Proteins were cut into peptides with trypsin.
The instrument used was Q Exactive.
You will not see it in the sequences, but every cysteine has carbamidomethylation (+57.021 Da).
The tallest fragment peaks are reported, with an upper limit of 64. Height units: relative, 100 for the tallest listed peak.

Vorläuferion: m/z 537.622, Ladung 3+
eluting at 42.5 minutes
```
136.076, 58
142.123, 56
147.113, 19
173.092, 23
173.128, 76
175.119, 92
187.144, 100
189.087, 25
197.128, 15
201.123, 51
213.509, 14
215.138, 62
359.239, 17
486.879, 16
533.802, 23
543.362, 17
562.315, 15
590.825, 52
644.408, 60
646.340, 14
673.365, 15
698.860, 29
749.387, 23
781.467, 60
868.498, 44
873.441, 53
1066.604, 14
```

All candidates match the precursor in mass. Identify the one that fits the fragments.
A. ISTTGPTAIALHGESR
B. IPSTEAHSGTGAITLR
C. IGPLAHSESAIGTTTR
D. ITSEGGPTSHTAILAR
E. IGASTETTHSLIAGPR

Candidate D. Count of matched b and y ions: 3 for A, 2 for B, 2 for C, 13 for D and 2 for E.

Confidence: 99%
Annotation:
175.119  y1
359.239  y3
543.362  y5
644.408  y6
781.467  y7
868.498  y8
1066.604  y10
533.802  y10^2
562.315  y11^2
590.825  y12^2
698.860  y14^2
749.387  y15^2
215.138  b2
646.340  y13-H2O^2
197.128  b2-H2O
187.144  a2
173.092  internal-TA
189.087  internal-TS